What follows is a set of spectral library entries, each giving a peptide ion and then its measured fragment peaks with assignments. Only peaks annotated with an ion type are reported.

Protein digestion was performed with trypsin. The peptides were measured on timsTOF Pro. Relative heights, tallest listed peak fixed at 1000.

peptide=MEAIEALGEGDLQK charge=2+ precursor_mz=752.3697
> 261.088 = 104 b2
> 332.133 = 77 b3
> 357.178 = 77 DLQ internal
> 445.211 = 96 b4
> 574.248 = 108 b5
> 627.284 = 77 b6-H2O
> 689.345 = 194 y6
> 746.372 = 1000 y7
> 859.442 = 93 y8
> 930.487 = 449 y9
> 1059.530 = 83 y10
Confidence: 99%